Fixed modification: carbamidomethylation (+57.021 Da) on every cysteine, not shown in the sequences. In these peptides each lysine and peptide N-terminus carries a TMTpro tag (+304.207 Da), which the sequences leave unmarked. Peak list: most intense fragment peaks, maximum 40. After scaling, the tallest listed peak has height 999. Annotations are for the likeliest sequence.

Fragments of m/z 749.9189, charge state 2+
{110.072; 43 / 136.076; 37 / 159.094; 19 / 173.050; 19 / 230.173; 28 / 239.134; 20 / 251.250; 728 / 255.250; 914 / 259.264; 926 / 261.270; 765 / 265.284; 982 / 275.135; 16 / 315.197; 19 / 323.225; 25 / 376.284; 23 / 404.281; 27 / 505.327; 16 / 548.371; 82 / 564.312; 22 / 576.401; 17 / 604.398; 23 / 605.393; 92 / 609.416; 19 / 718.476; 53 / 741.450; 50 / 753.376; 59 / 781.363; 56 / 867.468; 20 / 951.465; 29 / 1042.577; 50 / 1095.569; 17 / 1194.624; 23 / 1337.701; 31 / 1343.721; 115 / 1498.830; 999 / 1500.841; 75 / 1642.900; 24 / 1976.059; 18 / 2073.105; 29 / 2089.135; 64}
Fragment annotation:
m/z 548.371: y2
m/z 605.393: y3
m/z 718.476: y4
m/z 404.281: b1
m/z 564.312: b2
m/z 781.363: b4
m/z 951.465: b6
m/z 376.284: a1
m/z 1498.830: precursor
Rank 1: VCGCLGPK, probability 0.90
Calculated monoisotopic mass: 1497.8293 Da; Precursor mass error: -4.0 ppm; Residues the ladder does not order: G3-C4, P7-K8

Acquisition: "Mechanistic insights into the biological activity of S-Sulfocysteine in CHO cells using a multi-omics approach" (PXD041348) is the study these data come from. The sample was sourced from Cricetulus griseus. Experimental condition: run type: fraction series; strain: CHO-K1 GS; material: cells; extract: tryptic peptides, high pH reversed-phase fraction; fraction: fraction 4. Proteins were cut into peptides with trypsin. Analysis was carried out on timsTOF Pro.